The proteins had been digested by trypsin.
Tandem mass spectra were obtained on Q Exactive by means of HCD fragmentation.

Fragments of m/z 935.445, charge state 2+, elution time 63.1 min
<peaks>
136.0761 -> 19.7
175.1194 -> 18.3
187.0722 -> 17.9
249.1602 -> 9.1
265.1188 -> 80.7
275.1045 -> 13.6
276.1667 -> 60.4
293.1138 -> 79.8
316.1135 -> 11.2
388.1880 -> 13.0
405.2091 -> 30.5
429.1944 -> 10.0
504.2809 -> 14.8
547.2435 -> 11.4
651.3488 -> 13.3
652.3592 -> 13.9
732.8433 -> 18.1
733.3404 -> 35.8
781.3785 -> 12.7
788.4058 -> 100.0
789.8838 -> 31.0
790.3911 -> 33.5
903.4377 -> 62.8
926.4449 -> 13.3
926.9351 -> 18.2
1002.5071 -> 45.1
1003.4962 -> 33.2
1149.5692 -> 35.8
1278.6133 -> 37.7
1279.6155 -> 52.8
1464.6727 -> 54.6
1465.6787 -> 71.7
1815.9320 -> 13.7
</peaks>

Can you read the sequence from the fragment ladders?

Precursor at m/z 935.445 and 2+, hence neutral mass 1868.875 Da.

Reading the y ions from the C-terminus, with water plus a proton (19.018) as the start:
y1 175.1194: +156.1016 = R
y2 276.1667: +101.0473 = T
y3 405.2091: +129.0424 = E
y4 504.2809: +99.0718 = V
y5 651.3488: +147.0679 = F
y6 788.4058: +137.0570 = H
y7 903.4377: +115.0319 = D
y8 1002.5071: +99.0694 = V
y9 1149.5692: +147.0621 = F
y10 1278.6133: +129.0441 = E
y ion 1464.6727: +186.0594 = maybe W, or A + D, or E + G; order not shown
Last y ion to whole peptide (MH+): 405.21 = a stretch of undetermined residues

Here is the b series, read from the N-terminus and starting from a proton (1.007):
b2 293.1138: +292.1065 = maybe E + Y; order not shown
b ion 1465.6787: +1172.5649 = a stretch of undetermined residues
Difference between MH+ less water and the last b ion: 386.19 = a stretch of undetermined residues

b 293.1138 plus y 1464.6727 differs from the neutral mass plus two protons by 113.10 = L/I

Sequence with mass gaps: {292.1065}L{186.0594}EFVDHFVETR. L stands for leucine or isoleucine, which have the same mass.

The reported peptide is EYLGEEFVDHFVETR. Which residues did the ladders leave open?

The gap of 292.1065 is EY, calculated 292.106.
The gap of 186.0594 is GE, calculated 186.064.
The peptide's calculated mass is 1868.858 Da.

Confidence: 0.99
Matched peaks:
- 136.0761: imm Y
- 175.1194: y1
- 187.0722: int. GE
- 265.1188: a2
- 275.1045: b2-H2O
- 276.1667: y2
- 293.1138: b2
- 316.1135: int. GEE
- 388.1880: b3-H2O
- 405.2091: y3
- 504.2809: y4
- 651.3488: y5
- 732.8433: y12^2
- 733.3404: b12^2
- 788.4058: y6
- 903.4377: y7
- 926.4449: precursor-H2O^2
- 926.9351: precursor-NH3^2
- 1002.5071: y8
- 1149.5692: y9
- 1278.6133: y10
- 1279.6155: y10 isotope
- 1464.6727: y12
- 1465.6787: b12